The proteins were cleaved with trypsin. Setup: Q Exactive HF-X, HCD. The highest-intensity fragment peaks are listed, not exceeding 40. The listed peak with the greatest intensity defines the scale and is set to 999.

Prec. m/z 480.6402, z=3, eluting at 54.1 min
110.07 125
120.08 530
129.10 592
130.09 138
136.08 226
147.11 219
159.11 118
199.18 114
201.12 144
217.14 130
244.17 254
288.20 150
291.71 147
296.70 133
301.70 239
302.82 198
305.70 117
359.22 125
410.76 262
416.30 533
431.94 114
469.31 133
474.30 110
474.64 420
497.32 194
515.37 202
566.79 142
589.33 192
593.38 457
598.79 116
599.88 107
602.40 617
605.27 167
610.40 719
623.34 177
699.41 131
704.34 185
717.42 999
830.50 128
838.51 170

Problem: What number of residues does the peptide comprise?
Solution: 12 residues.

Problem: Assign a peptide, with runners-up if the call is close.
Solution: QLRVLIDSVLRK
Assignment confidence: confident

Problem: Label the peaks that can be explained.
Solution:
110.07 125 ?
120.08 530 ?
129.10 592 y1-H2O
130.09 138 y1-NH3
136.08 226 ?
147.11 219 y1
159.11 118 ?
199.18 114 ?
201.12 144 ?
217.14 130 ?
244.17 254 ?
288.20 150 ?
291.71 147 ?
296.70 133 b5-H2O(2+)
301.70 239 y5(2+)
302.82 198 ?
305.70 117 b5(2+)
359.22 125 y6(2+)
410.76 262 b7-H2O(2+)
416.30 533 y3
431.94 114 ?
469.31 133 ?
474.30 110 ?
474.64 420 precursor-H2O(3+)
497.32 194 b4
515.37 202 y4
566.79 142 ?
589.33 192 ?
593.38 457 b5-NH3
598.79 116 ?
599.88 107 y10(2+)
602.40 617 y5
605.27 167 ?
610.40 719 b5
623.34 177 ?
699.41 131 y6-H2O
704.34 185 ?
717.42 999 y6
830.50 128 ?
838.51 170 b7

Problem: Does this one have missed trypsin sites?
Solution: The peptide has 2, after R3 and R11.

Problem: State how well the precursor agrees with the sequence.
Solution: By calculation the m/z is 480.6401, which means an error of +0.3 ppm.

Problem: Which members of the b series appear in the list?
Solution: b4, b5 and b7.